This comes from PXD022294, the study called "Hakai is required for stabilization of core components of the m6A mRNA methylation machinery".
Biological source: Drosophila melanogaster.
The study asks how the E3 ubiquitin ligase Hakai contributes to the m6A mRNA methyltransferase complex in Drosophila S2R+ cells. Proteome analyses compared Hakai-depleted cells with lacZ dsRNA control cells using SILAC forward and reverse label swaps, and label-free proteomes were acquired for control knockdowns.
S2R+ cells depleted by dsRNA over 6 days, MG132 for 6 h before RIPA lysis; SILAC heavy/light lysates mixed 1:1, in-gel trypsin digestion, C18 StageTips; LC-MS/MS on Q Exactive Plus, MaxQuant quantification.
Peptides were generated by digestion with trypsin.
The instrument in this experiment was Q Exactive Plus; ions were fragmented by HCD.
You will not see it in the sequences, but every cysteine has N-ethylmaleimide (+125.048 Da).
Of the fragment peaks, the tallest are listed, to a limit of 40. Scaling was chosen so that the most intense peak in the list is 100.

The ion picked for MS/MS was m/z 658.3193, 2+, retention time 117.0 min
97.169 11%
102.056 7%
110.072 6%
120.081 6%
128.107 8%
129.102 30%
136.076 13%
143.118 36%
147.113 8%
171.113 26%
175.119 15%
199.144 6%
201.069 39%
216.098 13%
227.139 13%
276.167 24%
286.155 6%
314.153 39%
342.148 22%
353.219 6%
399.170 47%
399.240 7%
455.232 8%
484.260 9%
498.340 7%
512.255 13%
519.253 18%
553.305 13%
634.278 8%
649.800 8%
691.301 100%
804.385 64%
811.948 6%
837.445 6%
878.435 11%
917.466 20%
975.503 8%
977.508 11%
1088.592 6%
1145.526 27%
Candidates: {"AVCLIGDQDTR": "high"}
Formula: C54H90N16O20S; Precursor error: +0.2 ppm; Protein: Chromatin-remodeling complex ATPase chain Iswi (Iswi, Q24368); Location: 205-215; Protein's organism: Drosophila melanogaster; Measured neutral mass: 1314.624 Da; Stretches of unproven order: A1-V2, Q8-D9
Labelled peaks: a_2 143.118, b_2 171.113, y_1 175.119, y_2 276.167, internal CL-CO 314.153, internal CL 342.148, b_3 399.170, internal CLI 455.232, a_4 484.260, b_4 512.255, y_4 519.253, y_5 634.278, p-NH3²⁺ 649.800, y_6 691.301, y_7 804.385, y_8 917.466, y_9 1145.526